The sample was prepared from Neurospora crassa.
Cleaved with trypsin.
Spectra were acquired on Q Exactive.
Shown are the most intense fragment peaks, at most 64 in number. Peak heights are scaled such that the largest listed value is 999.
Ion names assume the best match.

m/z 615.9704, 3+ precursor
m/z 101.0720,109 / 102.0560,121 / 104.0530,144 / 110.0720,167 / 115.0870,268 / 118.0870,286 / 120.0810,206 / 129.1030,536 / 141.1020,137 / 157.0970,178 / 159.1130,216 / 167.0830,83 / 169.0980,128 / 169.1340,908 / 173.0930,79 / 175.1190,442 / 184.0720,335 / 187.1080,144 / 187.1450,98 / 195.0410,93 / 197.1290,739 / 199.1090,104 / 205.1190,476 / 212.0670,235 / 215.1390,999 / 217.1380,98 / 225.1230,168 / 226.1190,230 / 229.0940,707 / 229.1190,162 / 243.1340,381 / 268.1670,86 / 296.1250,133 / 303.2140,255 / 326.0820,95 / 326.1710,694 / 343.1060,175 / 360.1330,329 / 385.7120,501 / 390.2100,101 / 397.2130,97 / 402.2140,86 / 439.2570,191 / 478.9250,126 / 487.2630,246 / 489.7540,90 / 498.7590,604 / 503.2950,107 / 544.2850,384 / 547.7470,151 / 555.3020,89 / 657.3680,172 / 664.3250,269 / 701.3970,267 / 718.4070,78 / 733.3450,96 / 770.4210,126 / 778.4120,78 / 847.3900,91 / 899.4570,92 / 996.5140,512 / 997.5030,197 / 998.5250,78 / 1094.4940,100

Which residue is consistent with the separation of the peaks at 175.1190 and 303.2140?
A residue mass of 128.0950, that of lysine (K), matches the observed gap of 128.0950.

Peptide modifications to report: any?
Yes, the peptide carries phosphorylation on S10.

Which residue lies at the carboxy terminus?
Arginine (R).

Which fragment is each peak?
| m/z | ion |
|---|---|
| 102.0560 | a1 |
| 175.1190 | y1 |
| 215.1390 | a2 |
| 225.1230 | b2-H2O |
| 243.1340 | b2 |
| 268.1670 | int. APV |
| 303.2140 | y2 |
| 326.1710 | int. PVE |
| 385.7120 | y7-H3PO4^2 |
| 439.2570 | int. PVEL |
| 498.7590 | y9-H3PO4^2 |
| 503.2950 | y4 |
| 547.7470 | y9^2 |
| 555.3020 | y10-H3PO4^2 |
| 701.3970 | y6 |
| 770.4210 | y7-H3PO4 |
| 899.4570 | y8-H3PO4 |
| 996.5140 | y9-H3PO4 |
| 1094.4940 | y9 |

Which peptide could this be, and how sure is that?
ELAPVELPES[Phospho]PTAEKR (confident)